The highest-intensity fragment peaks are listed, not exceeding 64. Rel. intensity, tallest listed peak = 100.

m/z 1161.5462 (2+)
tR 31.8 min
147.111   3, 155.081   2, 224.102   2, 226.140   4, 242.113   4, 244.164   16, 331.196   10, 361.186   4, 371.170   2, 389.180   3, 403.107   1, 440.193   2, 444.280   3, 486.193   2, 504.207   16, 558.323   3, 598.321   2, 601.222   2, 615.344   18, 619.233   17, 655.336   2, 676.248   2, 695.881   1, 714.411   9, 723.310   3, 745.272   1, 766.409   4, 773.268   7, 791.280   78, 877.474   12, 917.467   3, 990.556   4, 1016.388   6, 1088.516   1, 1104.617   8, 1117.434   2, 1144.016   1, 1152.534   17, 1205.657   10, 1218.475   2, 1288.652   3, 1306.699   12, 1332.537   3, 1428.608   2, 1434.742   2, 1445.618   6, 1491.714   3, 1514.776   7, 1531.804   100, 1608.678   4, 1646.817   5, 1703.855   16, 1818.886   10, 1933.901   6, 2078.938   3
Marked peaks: 147.111: y1 +K | 244.164: y2 +P | 331.196: y3 +S | 444.280: y4 +L | 558.323: y5 +N | 615.344: y6 +G | 714.411: y7 +V | 877.474: y8 +Y | 990.556: y9 +L | 1205.657: y11 +TN | 1306.699: y12 +T | 1434.742: y13 +Q | 1531.804: y14 +P | 766.409: y14^2 | 1646.817: y15 +D | 1703.855: y16 +G | 1818.886: y17 +D | 1933.901: y18 +D | 155.081: b2 +PG | 242.113: b3 +S | 389.180: b4 +F | 504.207: b5 +D | 619.233: b6 +D | 676.248: b7 +G | 791.280: b8 +D | 1016.388: b10 +PQ | 1117.434: b11 +T | 1218.475: b12 +T | 1332.537: b13 +N | 1445.618: b14 +L | 1608.678: b15 +Y | 2078.938: b20 | 598.321: y6-NH3 | 1514.776: y14-NH3 | 224.102: b3-H2O | 371.170: b4-H2O | 486.193: b5-H2O | 601.222: b6-H2O | 773.268: b8-H2O | 361.186: a4 | 1152.534: p-H2O^2 | 403.107: int DDGD | 655.336: int PQTTNL
Proposed peptides: {"PGSFDDGDPQTTNLYVGNLSPK": "99%"}
Calculated mass: 2321.0812 Da | Precursor mass error: -1.4 ppm | Cleavages seen: 20 of 21 | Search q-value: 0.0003 | Order not fixed by the main ion series: P1-G2

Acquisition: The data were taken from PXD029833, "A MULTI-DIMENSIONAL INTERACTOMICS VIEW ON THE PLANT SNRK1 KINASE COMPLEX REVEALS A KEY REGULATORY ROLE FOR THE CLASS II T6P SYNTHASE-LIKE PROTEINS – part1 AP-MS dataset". Origin (species): Arabidopsis thaliana. Digestion: trypsin.